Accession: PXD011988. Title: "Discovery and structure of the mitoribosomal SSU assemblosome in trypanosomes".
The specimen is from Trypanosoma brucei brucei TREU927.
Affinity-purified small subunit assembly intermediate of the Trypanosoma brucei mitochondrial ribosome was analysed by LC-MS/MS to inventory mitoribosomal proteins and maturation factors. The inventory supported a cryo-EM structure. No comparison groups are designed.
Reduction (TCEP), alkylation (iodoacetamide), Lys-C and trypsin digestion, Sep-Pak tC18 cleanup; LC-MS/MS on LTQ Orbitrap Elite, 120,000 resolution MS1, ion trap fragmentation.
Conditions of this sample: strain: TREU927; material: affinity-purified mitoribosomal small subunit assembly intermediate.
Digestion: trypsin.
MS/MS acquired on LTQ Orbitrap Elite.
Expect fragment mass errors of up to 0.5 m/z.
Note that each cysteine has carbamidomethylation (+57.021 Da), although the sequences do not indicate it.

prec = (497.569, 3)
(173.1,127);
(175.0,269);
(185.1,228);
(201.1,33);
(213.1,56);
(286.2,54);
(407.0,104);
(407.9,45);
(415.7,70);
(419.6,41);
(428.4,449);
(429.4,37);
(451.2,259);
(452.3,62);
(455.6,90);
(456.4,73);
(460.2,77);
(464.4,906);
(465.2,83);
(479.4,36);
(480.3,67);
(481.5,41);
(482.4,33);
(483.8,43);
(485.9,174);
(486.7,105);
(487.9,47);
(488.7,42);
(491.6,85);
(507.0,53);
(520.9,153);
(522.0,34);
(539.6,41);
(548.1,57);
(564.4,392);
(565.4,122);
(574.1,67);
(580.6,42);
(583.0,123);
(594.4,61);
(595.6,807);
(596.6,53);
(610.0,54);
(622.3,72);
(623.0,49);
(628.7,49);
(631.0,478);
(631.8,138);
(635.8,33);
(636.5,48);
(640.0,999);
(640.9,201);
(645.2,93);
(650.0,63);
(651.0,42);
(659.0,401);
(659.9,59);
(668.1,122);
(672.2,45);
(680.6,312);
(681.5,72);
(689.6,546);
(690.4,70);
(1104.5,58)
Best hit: IVNSFVNDLFER with a calcium ion in place of two protons (+37.947 Da); the site is not settled, probability 0.90
Observed mass: 1489.685 Da
What each peak is: y10(2+) 640.0, b8(2+) 464.4, y11(2+) 689.6, b11(2+) 659.0, y4 564.4, y1 175.0, y3 451.2, a2 185.1, b9(2+) 520.9, y9(2+) 583.0, y4 M+1 565.4, b8-H2O(2+) or b8-NH3(2+) 455.6, prec-H2O(3+) 491.6, y3 M+1 452.3, b10(2+) 594.4, b2 213.1, y2-H2O 286.2